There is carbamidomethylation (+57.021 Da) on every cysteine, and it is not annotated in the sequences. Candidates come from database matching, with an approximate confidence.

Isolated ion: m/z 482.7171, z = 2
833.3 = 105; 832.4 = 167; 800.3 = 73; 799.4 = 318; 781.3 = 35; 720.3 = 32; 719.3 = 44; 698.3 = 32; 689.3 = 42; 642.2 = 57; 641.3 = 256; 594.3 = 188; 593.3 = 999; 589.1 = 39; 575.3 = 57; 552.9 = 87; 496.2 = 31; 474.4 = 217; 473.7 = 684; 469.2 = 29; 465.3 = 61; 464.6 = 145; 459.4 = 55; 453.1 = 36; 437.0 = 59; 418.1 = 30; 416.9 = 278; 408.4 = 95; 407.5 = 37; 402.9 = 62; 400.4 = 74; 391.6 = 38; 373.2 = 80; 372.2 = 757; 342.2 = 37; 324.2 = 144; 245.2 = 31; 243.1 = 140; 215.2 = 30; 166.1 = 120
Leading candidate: LEEPGN(deam)GTF
Conf.: 98%
Modifications: deamidation on N6; Theoretical neutral mass: 963.4185 Da; Mass error: +1.1 ppm; Matched intensity: 69%; Cleavages seen: 6 of 8; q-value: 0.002; From protein: Polymeric immunoglobulin receptor (PIGR, P01833); Residues: 416-424; Measured neutral mass: 963.420 Da; Stretches of unproven order: L1-E2, G5-N6
Assigned peaks:
| m/z | ion |
|---|---|
| 166.1 | y1 |
| 215.2 | a2 |
| 243.1 | b2 |
| 324.2 | y3 |
| 372.2 | b3 |
| 373.2 | b3 isotope |
| 469.2 | b4 |
| 473.7 | precursor-H2O 2+ |
| 496.2 | y5 |
| 575.3 | y6-H2O |
| 593.3 | y6 |
| 594.3 | y6 isotope |
| 641.3 | b6 |
| 642.2 | b6 isotope |
| 698.3 | b7 |
| 781.3 | b8-H2O |
| 799.4 | b8 |
| 800.3 | b8 isotope |

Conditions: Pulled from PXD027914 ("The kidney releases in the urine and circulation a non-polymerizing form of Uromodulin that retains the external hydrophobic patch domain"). Sample from Homo sapiens. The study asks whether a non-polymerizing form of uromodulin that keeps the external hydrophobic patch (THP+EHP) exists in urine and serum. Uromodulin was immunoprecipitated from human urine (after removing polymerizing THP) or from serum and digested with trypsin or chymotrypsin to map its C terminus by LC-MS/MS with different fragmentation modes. Proteolysis: chymotrypsin. Fragmentation | CID. Low-resolution MS/MS; allow 0.5 m/z on fragment masses.